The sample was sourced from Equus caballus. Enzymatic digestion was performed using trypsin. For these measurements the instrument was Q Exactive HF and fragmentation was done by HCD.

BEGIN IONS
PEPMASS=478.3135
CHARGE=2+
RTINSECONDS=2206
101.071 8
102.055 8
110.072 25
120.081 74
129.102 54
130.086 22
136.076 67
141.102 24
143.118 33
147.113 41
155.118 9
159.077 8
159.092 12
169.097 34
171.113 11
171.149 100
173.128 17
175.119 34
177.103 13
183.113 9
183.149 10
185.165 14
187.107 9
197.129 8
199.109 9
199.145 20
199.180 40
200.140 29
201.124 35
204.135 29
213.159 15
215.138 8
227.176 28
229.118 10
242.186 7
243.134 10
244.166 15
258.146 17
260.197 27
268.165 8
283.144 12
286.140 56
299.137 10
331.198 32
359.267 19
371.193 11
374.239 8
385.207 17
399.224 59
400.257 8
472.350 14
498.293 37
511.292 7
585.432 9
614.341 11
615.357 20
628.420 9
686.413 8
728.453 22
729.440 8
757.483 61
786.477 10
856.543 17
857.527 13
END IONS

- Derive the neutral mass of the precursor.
  954.612 Da, from (m/z − 1.00728) × 2.

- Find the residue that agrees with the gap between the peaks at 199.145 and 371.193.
  Gap 172.048: aspartate (D) with carbamidomethylation, residue mass 172.048.

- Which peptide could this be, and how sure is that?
  VVD[Carbamidomethyl]LLVIK
Posterior probability: 90%

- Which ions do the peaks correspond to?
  [(147.113, "y1+"), (260.197, "y2+"), (359.267, "y3+"), (472.350, "y4+"), (585.432, "y5+"), (757.483, "y6+"), (856.543, "y7+"), (199.145, "b2+"), (371.193, "b3+"), (129.102, "y1-H2O+"), (130.086, "y1-NH3+"), (242.186, "y2-H2O+"), (171.149, "a2+"), (385.207, "int(VD[Carbamidomethyl]L)"), (399.224, "int(D[Carbamidomethyl]LL)"), (498.293, "int(VD[Carbamidomethyl]LL)")]

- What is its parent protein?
  NADH dehydrogenase [ubiquinone] 1 alpha subcomplex subunit 6 (NDUFA6, A0A9L0T724), residues 217 to 224.